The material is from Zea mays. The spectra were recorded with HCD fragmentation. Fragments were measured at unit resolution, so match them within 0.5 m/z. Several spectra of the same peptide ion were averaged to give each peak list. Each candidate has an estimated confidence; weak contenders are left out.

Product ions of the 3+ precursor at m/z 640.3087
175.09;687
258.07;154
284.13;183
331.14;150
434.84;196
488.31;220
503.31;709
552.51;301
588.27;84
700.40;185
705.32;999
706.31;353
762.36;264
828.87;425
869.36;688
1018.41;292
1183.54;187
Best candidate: FVQM(ox)TNWQYSDSLKR
How sure: 80%
Competing matches: FVQMTNW(ox)QYSDSLKR (prob. 10%)
The site of the modification is ambiguous.
Fragment ions under the best match:
175.09;687 (y1)
258.07;154 (?)
284.13;183 (y7-H2O³⁺)
331.14;150 (?)
434.84;196 (y7²⁺)
488.31;220 (?)
503.31;709 (y4)
552.51;301 (y13-H2O³⁺)
588.27;84 (?)
700.40;185 (?)
705.32;999 (y6)
706.31;353 (y6 13C)
762.36;264 (?)
828.87;425 (?)
869.36;688 (?)
1018.41;292 (?)
1183.54;187 (?)